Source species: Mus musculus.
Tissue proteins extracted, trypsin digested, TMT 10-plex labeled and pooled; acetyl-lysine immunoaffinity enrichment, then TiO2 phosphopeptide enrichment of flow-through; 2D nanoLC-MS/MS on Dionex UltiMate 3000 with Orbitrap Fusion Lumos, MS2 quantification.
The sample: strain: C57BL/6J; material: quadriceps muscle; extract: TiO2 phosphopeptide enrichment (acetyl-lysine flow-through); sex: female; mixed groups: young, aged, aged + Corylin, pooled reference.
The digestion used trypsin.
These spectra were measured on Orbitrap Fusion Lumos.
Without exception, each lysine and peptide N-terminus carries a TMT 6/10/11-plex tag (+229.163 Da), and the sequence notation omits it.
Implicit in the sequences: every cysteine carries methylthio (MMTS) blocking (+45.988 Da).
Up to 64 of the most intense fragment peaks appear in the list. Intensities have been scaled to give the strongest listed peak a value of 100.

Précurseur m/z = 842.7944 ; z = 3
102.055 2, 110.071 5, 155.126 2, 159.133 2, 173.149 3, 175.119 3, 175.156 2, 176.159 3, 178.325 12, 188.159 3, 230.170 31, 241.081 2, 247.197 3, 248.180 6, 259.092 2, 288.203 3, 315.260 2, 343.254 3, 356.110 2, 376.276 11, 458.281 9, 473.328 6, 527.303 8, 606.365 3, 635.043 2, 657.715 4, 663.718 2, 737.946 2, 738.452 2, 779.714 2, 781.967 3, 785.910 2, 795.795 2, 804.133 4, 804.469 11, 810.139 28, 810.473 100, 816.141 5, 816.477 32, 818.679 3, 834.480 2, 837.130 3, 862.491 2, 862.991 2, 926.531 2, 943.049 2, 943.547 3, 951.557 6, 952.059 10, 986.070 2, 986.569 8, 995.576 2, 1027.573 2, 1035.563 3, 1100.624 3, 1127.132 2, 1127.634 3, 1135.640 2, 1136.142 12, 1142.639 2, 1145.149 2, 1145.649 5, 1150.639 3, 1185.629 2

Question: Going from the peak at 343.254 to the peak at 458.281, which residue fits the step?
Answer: It works out to 115.027, which fits aspartate (D) (residue mass 115.027).

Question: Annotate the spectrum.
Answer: 376.28 is y1; 606.37 is y3; 834.48 is y5; 737.95 is y9^2; 951.56 is y13^2; 343.25 is b1; 458.28 is b2; 943.05 is y13-NH3^2; 986.07 is y14-H3PO4^2; 527.30 is b3-H3PO4; 862.49 is b12-H3PO4^2; 315.26 is a1; 810.14 is parent-H3PO4^3; 837.13 is parent-NH3^3; 102.06 is immonium E; 230.17 is tag ion; 738.45 is y9^2 iso1; 862.99 is b12-H3PO4^2 iso1; 943.55 is y13-NH3^2 iso1; 952.06 is y13^2 iso1

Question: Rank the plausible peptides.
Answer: LDS[Phospho]PSRSPSKVEVTEK
Estimated confidence: 0.98
Close rivals: nothing close

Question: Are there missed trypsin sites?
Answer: Missed sites: 2, after R6 and K10.

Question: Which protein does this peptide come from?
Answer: Phospholipid transfer protein C2CD2L (C2cd2l, Q80X80), residues 462 to 477.

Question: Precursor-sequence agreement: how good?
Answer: Calc. m/z 842.7976, error -3.8 ppm.

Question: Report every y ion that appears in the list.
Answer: y1, y3, y5, y9 and y13.